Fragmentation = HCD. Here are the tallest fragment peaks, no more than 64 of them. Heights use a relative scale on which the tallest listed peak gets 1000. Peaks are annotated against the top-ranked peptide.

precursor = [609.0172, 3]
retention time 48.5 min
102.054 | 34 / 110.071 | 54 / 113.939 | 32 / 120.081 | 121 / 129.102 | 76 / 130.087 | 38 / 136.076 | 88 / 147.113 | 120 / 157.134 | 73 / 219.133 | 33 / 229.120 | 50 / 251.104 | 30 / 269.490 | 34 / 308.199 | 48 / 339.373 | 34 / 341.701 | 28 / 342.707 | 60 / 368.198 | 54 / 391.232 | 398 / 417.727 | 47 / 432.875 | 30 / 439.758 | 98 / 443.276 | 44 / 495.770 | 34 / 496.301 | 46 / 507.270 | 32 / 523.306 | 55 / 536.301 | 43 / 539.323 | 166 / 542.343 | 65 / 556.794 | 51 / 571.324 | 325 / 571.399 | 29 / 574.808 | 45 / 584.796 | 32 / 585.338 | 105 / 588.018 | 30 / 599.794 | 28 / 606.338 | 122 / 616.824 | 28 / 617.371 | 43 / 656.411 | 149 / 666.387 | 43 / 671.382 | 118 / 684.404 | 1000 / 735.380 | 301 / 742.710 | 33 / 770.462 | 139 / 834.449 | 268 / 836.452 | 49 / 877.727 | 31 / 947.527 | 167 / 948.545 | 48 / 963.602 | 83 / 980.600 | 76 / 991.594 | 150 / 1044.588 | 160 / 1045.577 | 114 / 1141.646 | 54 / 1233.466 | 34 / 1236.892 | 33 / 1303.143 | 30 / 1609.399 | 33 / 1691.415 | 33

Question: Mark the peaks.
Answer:
  102.054 a1
  129.102 y1-H2O
  130.087 y1-NH3
  147.113 y1
  229.120 b2
  308.199 internal-PPL
  342.707 b6++
  368.198 y6++
  391.232 b7++
  417.727 y7++
  439.758 b8++
  496.301 b9++
  507.270 y4
  539.323 y10-CH4SO++
  542.343 y5-CH4SO
  571.324 y10++
  585.338 b5
  606.338 y5
  656.411 a6
  666.387 b6-H2O
  671.382 y6-CH4SO
  684.404 b6
  735.380 y6
  834.449 y7
  947.527 y8
  963.602 a9
  991.594 b9
  1044.588 y9
  1141.646 y10

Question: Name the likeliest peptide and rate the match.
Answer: EVRLSVPPLVEVM[+15.9949]RGK
Certainty: very high, 99%

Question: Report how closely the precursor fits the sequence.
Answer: Theory gives m/z 609.0170; the error is then +0.3 ppm.

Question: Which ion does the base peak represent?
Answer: The peak at m/z 684.404 is the ion b6, which here means the first 6 residues (EVRLSV), charge 1+.

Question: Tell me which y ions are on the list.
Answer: y1, y4, y5, y6, y7, y8, y9 and y10.

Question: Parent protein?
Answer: Basal cell adhesion molecule (BCAM, P50895), residues 32 to 47.